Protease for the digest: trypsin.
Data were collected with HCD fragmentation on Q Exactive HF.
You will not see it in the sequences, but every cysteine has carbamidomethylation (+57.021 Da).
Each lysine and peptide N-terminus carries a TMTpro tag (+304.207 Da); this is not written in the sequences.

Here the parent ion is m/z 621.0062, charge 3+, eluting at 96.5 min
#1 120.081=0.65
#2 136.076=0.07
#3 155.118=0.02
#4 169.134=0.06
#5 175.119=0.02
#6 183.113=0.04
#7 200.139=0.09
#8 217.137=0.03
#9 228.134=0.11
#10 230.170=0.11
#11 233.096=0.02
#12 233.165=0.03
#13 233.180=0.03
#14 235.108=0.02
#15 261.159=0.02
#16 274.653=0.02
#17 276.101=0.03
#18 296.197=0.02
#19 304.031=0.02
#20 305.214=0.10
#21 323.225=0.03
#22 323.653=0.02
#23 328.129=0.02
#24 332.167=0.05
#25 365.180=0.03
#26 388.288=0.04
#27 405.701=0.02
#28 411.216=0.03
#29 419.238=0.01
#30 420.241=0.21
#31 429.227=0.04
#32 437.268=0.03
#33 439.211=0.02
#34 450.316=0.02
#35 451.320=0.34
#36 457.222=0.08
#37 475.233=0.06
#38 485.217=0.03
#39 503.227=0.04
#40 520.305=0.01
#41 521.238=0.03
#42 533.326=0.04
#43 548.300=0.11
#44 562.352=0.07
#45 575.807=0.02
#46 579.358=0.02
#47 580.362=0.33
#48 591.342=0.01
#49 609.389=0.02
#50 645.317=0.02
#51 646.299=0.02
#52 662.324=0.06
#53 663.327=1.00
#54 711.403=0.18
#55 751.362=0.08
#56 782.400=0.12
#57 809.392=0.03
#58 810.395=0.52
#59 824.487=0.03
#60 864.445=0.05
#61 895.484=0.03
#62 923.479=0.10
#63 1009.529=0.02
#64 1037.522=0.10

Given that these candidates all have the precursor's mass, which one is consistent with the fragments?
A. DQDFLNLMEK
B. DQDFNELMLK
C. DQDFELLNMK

A
Looking at matched b and y ions, we get 10 for A, 5 for B and 5 for C.

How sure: very high
Annotation:
Imm-F 120.081
LN-CO internal 200.139
LN internal 228.134
FL-CO internal 233.165
FL internal 261.159
cleaved tag 305.214
b1 420.241
y1 451.320
a2 520.305
b2 548.300
y2-H2O 562.352
y2 580.362
b3-H2O 645.317
b3-NH3 646.299
b3 663.327
y3 711.403
a4 782.400
b4 810.395
y4 824.487
a5 895.484
b5 923.479
a6 1009.529
b6 1037.522